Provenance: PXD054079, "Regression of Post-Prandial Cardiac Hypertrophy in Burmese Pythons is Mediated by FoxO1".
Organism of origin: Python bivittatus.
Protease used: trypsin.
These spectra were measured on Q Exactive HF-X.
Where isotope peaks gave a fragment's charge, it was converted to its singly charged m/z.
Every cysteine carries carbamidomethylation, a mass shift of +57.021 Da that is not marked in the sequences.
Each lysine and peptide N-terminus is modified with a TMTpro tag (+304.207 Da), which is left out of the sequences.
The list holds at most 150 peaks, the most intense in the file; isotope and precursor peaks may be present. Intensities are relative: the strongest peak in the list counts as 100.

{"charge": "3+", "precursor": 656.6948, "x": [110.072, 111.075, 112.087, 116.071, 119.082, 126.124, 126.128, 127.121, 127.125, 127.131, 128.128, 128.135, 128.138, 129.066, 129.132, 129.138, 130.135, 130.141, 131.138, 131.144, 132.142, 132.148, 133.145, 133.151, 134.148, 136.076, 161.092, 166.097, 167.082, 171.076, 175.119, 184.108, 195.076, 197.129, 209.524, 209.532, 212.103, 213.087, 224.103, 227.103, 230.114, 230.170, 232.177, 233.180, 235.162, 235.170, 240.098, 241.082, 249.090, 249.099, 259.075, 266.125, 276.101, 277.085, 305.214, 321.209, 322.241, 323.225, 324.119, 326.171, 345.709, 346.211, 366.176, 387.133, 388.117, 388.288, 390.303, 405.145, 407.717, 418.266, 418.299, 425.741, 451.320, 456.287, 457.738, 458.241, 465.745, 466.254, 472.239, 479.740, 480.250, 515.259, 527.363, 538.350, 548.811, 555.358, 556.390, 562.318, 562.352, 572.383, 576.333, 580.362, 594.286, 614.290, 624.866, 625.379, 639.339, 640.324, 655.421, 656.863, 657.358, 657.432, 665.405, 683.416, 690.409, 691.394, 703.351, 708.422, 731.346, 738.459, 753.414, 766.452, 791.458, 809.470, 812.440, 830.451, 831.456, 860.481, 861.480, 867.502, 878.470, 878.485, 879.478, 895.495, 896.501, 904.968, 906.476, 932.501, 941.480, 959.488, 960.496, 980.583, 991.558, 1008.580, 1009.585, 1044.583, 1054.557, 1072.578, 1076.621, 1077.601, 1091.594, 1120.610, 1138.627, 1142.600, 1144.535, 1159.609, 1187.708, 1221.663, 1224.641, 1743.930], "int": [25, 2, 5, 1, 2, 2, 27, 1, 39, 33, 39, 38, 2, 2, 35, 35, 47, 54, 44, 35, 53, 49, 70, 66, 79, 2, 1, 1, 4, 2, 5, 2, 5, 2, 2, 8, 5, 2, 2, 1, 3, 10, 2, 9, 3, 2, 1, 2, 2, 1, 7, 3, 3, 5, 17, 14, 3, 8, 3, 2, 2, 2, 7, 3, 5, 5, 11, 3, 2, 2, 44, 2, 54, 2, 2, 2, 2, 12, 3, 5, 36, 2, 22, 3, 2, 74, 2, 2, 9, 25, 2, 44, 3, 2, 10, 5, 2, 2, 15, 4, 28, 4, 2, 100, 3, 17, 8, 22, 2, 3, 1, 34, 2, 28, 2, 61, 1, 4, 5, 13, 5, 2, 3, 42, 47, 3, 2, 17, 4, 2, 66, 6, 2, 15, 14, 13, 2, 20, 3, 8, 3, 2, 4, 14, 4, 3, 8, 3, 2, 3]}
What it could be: {"LHQM[+15.9949]ELSTQEK": "secure, 99%"}
Modifications: oxidation on M4 | Monoisotopic mass: 1967.0643 Da | Intensity explained: 77% | Cleavages seen: 10 of 10 | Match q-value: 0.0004 | Species: Python bivittatus | Stretches of unproven order: none
Matched peaks: 451.32 y1 +K, 580.36 y2 +E, 708.42 y3 +Q, 809.47 y4 +T, 896.50 y5 +S, 1138.63 y7 +EL, 418.30 b1 +L, 555.36 b2 +H, 683.42 b3 +Q, 830.45 b4 +M[+15.9949], 959.49 b5 +E, 480.25 b5^2, 1072.58 b6 +L, 1159.61 b7 +S, 562.35 y2-H2O, 690.41 y3-H2O, 691.39 y3-NH3, 345.71 y3-H2O^2, 791.46 y4-H2O, 878.49 y5-H2O, 1120.61 y7-H2O, 1221.66 y8-CH4SO, 665.41 b3-H2O, 766.45 b4-CH4SO, 812.44 b4-H2O, 895.50 b5-CH4SO, 941.48 b5-H2O, 1008.58 b6-CH4SO, 390.30 a1, 527.36 a2, 1044.58 a6, 212.10 int TQ-H2O, 230.11 int TQ, 249.09 int M[+15.9949]E-CO, 259.08 int M[+15.9949]E-H2O, 266.13 int HQ, 276.10 int QM[+15.9949], 277.09 int M[+15.9949]E, 387.13 int QM[+15.9949]E-H2O, 405.15 int QM[+15.9949]E, 110.07 imm H, 305.21 whole tag, 126.12 tag reporter, 126.13 tag reporter, 127.12 tag reporter, 127.13 tag reporter, 127.13 tag reporter, 128.13 tag reporter, 128.14 tag reporter, 128.14 tag reporter, 129.13 tag reporter, 129.14 tag reporter, 130.14 tag reporter, 130.14 tag reporter, 131.14 tag reporter, 131.14 tag reporter, 132.14 tag reporter, 132.15 tag reporter, 133.15 tag reporter, 133.15 tag reporter, 134.15 tag reporter, 111.08 imm H isotope, 831.46 b4 isotope, 1009.59 b6-CH4SO isotope